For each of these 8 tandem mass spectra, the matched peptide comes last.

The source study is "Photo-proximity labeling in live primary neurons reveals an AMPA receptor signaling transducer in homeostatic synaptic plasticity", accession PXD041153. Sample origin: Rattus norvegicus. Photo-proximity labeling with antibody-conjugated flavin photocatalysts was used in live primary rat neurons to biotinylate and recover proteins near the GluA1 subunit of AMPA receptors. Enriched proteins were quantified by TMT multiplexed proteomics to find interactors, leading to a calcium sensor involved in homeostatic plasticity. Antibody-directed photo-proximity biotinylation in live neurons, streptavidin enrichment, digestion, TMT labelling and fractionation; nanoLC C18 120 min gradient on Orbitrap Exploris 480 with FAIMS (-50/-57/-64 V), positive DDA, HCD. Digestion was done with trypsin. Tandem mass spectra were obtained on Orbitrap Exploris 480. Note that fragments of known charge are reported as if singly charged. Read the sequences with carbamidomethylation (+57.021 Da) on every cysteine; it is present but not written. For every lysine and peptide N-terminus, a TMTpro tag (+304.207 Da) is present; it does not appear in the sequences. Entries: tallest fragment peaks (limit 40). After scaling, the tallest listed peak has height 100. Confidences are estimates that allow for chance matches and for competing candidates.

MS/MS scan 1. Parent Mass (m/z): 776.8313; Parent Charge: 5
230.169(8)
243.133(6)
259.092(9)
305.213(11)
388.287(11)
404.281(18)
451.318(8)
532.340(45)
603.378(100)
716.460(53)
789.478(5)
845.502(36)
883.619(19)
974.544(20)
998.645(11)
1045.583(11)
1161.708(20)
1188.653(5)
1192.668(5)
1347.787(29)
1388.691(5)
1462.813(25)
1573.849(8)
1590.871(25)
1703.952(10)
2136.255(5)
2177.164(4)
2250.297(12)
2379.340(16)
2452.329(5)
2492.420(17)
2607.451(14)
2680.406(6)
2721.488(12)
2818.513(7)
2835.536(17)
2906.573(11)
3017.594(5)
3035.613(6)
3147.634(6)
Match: VQALEEANNDLENKIQDWYDKK
Certainty: secure
Interpreted peaks:
m/z 603.378: b3
m/z 716.460: b4
m/z 532.340: b2
m/z 845.502: b5
m/z 1347.787: y5
m/z 1590.871: y7
m/z 1462.813: y6
m/z 1161.708: y4
m/z 974.544: b6
m/z 883.619: y2
m/z 404.281: b1
m/z 2835.536: y15
m/z 2492.420: y12
m/z 2379.340: y11
m/z 2607.451: y13
m/z 2250.297: y10
m/z 2721.488: y14
m/z 305.213: whole tag
m/z 998.645: y3
m/z 1045.583: b7
m/z 2906.573: y16
m/z 1703.952: y8
m/z 259.092: internal-EE
m/z 451.318: y1
m/z 1573.849: y7-NH3
m/z 2818.513: y15-NH3
m/z 243.133: internal-LE
m/z 3035.613: y17
m/z 3147.634: y18-NH3
m/z 789.478: internal-LENK
m/z 3017.594: y17-H2O
m/z 1388.691: b10
m/z 2136.255: y9
m/z 2177.164: b14

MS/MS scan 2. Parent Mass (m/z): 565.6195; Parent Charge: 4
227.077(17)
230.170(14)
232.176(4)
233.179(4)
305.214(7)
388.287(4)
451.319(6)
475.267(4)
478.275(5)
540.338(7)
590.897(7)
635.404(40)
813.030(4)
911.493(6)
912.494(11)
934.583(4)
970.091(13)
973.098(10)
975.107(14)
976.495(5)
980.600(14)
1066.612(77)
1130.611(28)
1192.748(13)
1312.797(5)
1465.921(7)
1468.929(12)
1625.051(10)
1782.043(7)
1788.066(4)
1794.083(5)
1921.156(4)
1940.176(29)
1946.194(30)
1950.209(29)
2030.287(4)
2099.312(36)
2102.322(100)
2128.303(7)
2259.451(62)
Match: KENVLKPSK
Certainty: probable
Interpreted peaks:
m/z 2259.451: prec
m/z 635.404: y3
m/z 980.600: b3
m/z 1192.748: b5
m/z 1625.051: b6
m/z 305.214: whole tag
m/z 540.338: b4++
m/z 590.897: y5++
m/z 451.319: y1
m/z 813.030: b6++

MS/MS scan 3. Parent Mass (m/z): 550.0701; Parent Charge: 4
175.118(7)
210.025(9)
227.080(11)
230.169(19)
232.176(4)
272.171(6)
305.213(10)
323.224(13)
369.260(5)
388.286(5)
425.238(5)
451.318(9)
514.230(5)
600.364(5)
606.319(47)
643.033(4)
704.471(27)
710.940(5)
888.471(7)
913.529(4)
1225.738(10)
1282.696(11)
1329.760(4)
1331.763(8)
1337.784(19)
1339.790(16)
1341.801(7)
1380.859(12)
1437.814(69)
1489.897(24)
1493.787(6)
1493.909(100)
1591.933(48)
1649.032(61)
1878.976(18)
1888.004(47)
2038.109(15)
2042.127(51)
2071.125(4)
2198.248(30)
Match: WDPDKAGDKPR
Certainty: probable
Interpreted peaks:
m/z 1591.933: y9
m/z 606.319: b2
m/z 704.471: y3
m/z 305.213: whole tag
m/z 175.118: y1
m/z 1493.787: b8
m/z 272.171: y2

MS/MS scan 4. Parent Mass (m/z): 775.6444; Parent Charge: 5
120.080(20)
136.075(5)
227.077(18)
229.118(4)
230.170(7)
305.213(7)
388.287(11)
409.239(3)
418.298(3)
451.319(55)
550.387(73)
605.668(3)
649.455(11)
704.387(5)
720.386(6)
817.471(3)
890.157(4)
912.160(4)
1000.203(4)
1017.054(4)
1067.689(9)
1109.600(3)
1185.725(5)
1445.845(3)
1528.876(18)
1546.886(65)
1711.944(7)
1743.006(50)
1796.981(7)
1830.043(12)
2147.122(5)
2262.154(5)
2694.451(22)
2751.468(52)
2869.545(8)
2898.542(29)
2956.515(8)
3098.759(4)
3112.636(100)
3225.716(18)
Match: IDGNLVIRPYTPVSSDDDKGFVDLVVK
Certainty: secure
Interpreted peaks:
m/z 3112.636: b23
m/z 550.387: y2
m/z 1546.886: b11
m/z 451.319: y1
m/z 2751.468: b20
m/z 1743.006: b13
m/z 2898.542: b21
m/z 2694.451: b19
m/z 120.080: Imm-F
m/z 3225.716: b24
m/z 1528.876: b11-H2O
m/z 1830.043: b14
m/z 649.455: y3
m/z 305.213: whole tag
m/z 720.386: internal-DDKG
m/z 2262.154: b18
m/z 136.075: Imm-Y
m/z 2147.122: b17
m/z 704.387: b4
m/z 1185.725: b8
m/z 229.118: internal-DL
m/z 1445.845: b10
m/z 817.471: b5
m/z 418.298: b1

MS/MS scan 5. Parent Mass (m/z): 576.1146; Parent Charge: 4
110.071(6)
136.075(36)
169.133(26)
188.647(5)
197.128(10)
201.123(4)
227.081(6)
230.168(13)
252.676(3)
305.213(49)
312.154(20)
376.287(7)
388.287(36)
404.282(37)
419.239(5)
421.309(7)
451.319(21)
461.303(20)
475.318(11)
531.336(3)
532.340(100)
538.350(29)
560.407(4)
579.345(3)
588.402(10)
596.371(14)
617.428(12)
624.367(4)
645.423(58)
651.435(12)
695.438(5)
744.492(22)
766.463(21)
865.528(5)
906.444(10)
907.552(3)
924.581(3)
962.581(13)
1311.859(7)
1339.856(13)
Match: VQIVYKPVDLSK
Certainty: secure
Interpreted peaks:
m/z 532.340: b2
m/z 645.423: b3
m/z 305.213: whole tag
m/z 404.282: b1
m/z 136.075: Imm-Y
m/z 538.350: y2
m/z 169.133: internal-PV-CO
m/z 744.492: b4
m/z 451.319: y1
m/z 766.463: y4
m/z 312.154: internal-PVD
m/z 596.371: internal-YK
m/z 962.581: y6
m/z 1339.856: b6
m/z 651.435: y3
m/z 617.428: a3
m/z 197.128: internal-PV
m/z 1311.859: a6
m/z 376.287: a1
m/z 695.438: internal-VYK
m/z 865.528: y5
m/z 201.123: internal-LS
m/z 907.552: b5

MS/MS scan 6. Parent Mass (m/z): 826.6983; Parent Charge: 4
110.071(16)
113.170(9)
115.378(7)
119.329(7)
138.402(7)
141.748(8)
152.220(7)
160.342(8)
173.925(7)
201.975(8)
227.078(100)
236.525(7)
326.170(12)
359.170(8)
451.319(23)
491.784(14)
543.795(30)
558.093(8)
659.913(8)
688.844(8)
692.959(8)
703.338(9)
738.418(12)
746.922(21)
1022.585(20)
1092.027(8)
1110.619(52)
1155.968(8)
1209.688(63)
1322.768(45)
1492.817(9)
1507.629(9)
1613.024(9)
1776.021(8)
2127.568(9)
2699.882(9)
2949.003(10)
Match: AQIHLDQVITSPFNTTFPLDYM(ox)K
Certainty: probable
Interpreted peaks:
m/z 1209.688: b8
m/z 1110.619: b7
m/z 1322.768: b9
m/z 543.795: y6++
m/z 451.319: y1
m/z 746.922: b11-H2O++
m/z 1022.585: y6-CH4SO
m/z 110.071: Imm-H
m/z 491.784: b6++
m/z 326.170: internal-PLD
m/z 359.170: internal-PFN

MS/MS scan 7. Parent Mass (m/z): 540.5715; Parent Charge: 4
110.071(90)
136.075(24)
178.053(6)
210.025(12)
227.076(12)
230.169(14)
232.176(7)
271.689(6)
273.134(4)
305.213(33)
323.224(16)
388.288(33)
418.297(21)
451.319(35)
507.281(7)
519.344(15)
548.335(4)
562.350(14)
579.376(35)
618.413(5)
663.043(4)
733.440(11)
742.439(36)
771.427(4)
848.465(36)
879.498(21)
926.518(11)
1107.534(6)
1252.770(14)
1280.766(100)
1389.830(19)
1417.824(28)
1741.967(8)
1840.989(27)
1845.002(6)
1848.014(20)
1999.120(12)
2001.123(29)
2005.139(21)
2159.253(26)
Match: ITVDDKHYQK
Certainty: secure
Interpreted peaks:
m/z 1280.766: b6
m/z 110.071: Imm-H
m/z 742.439: y3
m/z 848.465: b5
m/z 451.319: y1
m/z 579.376: y2
m/z 305.213: whole tag
m/z 1417.824: b7
m/z 2159.253: prec
m/z 136.075: Imm-Y
m/z 418.297: b1
m/z 879.498: y4
m/z 1389.830: a7
m/z 519.344: b2
m/z 1252.770: a6
m/z 562.350: y2-NH3
m/z 733.440: b4
m/z 1741.967: y9
m/z 618.413: b3
m/z 771.427: y7++
m/z 548.335: internal-DK

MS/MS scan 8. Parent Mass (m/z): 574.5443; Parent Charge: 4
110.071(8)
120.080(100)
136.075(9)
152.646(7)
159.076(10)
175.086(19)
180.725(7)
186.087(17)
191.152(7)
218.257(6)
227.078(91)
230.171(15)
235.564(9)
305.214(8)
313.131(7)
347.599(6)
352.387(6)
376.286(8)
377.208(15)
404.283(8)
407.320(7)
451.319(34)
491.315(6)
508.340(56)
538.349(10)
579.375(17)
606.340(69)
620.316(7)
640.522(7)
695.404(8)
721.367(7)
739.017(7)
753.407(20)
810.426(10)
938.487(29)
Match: VSDFGQMASGMSVDAGK
Certainty: secure
Interpreted peaks:
m/z 120.080: Imm-F
m/z 606.340: b3
m/z 508.340: y2
m/z 451.319: y1
m/z 938.487: b6
m/z 753.407: b4
m/z 579.375: y3
m/z 186.087: internal-GQ
m/z 810.426: b5
m/z 159.076: internal-AS
m/z 305.214: whole tag
m/z 376.286: a1
m/z 404.283: b1
m/z 491.315: b2